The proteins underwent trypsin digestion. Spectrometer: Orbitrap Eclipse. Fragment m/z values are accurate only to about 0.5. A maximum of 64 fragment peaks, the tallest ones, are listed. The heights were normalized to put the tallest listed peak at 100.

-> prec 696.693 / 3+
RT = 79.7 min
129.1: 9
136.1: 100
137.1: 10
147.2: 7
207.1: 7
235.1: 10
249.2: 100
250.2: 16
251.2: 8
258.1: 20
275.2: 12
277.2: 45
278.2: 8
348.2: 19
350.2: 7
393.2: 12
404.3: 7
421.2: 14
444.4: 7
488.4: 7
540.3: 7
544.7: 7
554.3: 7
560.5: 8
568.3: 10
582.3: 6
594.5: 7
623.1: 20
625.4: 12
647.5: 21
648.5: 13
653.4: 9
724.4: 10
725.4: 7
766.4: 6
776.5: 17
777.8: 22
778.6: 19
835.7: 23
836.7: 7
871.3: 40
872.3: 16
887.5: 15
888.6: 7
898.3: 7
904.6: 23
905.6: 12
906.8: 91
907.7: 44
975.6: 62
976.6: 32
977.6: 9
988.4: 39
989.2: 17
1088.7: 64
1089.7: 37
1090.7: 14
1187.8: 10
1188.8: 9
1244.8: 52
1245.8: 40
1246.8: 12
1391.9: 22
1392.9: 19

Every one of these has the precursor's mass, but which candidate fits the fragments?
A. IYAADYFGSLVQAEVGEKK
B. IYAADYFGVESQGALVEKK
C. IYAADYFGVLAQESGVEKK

Option C: IYAADYFGVLAQESGVEKK. Matching b and y ions: 18 for A, 18 for B and 23 for C.

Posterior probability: 0.99
Fragment ions: 147.2 = y1, 275.2 = y2, 404.3 = y3, 560.5 = y5, 647.5 = y6, 776.5 = y7, 904.6 = y8, 975.6 = y9, 488.4 = y9++, 1088.7 = y10, 1187.8 = y11, 594.5 = y11++, 1244.8 = y12, 623.1 = y12++, 1391.9 = y13, 835.7 = y15++, 871.3 = y16++, 906.8 = y17++, 988.4 = y18++, 277.2 = b2, 348.2 = b3, 887.5 = y8-NH3, 249.2 = a2, 136.1 = Y immonium, 888.6 = y8-NH3 isotope, 905.6 = y8 isotope, 976.6 = y9 isotope, 1089.7 = y10 isotope, 1245.8 = y12 isotope, 1392.9 = y13 isotope